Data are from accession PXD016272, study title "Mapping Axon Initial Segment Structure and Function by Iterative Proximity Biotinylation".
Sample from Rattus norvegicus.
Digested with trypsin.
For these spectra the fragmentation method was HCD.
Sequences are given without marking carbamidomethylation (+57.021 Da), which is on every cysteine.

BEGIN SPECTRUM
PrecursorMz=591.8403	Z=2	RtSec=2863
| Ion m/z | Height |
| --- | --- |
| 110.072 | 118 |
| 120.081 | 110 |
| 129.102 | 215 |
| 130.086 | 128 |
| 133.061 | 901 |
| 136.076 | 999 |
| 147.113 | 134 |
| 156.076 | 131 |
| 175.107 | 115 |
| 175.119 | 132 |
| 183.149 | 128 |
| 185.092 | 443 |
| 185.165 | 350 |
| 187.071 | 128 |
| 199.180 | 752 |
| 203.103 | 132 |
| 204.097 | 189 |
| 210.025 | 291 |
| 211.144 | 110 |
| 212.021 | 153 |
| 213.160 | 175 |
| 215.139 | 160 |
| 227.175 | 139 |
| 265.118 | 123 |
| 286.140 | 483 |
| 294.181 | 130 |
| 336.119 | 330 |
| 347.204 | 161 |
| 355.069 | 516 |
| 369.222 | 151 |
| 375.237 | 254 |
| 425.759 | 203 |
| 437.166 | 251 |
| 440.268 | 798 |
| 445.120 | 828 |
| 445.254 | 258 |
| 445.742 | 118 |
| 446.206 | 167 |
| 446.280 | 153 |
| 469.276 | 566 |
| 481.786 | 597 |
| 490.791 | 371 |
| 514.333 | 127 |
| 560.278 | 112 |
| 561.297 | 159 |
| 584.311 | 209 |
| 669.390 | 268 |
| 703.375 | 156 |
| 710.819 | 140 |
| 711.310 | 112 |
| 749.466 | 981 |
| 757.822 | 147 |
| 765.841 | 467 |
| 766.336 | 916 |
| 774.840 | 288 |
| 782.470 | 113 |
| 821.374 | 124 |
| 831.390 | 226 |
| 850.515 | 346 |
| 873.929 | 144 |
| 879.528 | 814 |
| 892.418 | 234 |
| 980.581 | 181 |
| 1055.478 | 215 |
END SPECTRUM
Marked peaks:
129.102  y1-H2O
130.086  y1-NH3
147.113  y1
175.107  a2
185.092  b2-H2O
203.103  b2
286.140  b3-H2O
440.268  y9^2
469.276  y5
481.786  y10-H2O^2
490.791  y10^2
669.390  y7
782.470  y8
879.528  y9
980.581  y10
Suggested sequence: TTTPITVPGPAK
How sure: 0.50
Alternatives: TTTPLTVPGPAK (confidence 0.50)
I/L variants: identical fragment masses.